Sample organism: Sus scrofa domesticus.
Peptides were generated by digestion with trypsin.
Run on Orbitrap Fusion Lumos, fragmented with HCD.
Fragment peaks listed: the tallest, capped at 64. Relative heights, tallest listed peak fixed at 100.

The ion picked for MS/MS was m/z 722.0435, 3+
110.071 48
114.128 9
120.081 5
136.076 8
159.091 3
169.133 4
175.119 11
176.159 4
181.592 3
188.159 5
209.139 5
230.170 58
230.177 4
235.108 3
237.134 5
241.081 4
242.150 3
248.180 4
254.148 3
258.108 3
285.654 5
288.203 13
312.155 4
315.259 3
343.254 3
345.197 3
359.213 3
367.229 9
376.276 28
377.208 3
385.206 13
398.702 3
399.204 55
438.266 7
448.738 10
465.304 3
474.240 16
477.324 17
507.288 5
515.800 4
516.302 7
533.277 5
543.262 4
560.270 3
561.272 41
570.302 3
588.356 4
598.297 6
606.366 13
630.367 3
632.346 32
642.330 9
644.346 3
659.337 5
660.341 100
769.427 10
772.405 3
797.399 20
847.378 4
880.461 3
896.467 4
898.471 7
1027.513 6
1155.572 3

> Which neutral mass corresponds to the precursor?
2163.109 Da; that is (m/z − 1.00728) times 3.

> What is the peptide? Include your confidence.
(tmt)-EDSVHVLQEEYETK(tmt) - 99%

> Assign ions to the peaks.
{"110.07": "Imm-H", "136.08": "Imm-Y", "209.14": "VH-CO internal", "230.17": "cleaved tag", "237.13": "VH internal", "242.15": "LQ internal", "258.11": "QE internal", "359.21": "b1+", "376.28": "y1+", "399.20": "b5++", "448.74": "b6++", "474.24": "b2+", "477.32": "y2+", "533.28": "a3+", "543.26": "b3-H2O+", "561.27": "b3+", "588.36": "y3-H2O+", "606.37": "y3+", "632.35": "a4+", "642.33": "b4-H2O+", "660.34": "b4+", "769.43": "y4+", "797.40": "b5+", "880.46": "y5-H2O+", "896.47": "b6+", "898.47": "y5+", "1027.51": "y6+", "1155.57": "y7+"}

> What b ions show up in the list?
b1, b2, b3, b4, b5 and b6.

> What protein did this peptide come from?
Golgin A4 (GOLGA4, A0A0B8RZJ6), residues 954 to 967.